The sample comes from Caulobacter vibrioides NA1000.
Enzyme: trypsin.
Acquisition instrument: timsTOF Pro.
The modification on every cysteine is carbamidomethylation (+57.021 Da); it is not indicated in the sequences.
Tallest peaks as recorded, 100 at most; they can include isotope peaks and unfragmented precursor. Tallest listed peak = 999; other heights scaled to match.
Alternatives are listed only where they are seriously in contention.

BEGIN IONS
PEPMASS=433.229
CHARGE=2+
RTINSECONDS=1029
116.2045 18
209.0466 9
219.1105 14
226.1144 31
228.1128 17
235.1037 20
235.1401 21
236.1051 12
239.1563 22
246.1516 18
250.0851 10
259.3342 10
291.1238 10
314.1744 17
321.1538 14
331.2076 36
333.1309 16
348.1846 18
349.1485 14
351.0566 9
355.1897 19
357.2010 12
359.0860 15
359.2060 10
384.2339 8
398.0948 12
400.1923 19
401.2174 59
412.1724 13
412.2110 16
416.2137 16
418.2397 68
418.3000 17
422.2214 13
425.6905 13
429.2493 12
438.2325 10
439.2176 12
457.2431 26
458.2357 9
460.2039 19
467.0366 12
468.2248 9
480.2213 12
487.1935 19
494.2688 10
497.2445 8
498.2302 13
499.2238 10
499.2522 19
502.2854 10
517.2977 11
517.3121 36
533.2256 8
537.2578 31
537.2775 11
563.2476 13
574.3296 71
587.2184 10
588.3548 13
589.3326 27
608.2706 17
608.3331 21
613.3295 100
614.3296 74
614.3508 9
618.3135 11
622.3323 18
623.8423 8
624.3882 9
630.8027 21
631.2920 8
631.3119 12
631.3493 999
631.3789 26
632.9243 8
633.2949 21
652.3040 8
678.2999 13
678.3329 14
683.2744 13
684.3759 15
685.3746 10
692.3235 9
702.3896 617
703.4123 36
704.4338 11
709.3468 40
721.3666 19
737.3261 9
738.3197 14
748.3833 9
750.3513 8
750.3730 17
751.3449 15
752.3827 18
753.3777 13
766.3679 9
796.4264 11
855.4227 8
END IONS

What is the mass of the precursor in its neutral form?
The neutral mass is 864.443 Da, from (m/z − 1.00728) × 2.

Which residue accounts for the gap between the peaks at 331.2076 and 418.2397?
The separation is 87.0321, consistent with serine (S) at residue mass 87.0320.

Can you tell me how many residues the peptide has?
It has 9 residues.

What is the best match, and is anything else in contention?
* YAGGVSGVR, 0.99

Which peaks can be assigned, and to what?
b2 235.1037; a4 321.1538; y3 331.2076; b4 349.1485; y4-17 401.2174; y4 418.2397; y5 517.3121; y6 574.3296; y7 631.3493; y8-18 684.3759; y8-18 isotope 685.3746; y8 702.3896

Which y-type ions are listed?
y3, y4, y5, y6, y7 and y8.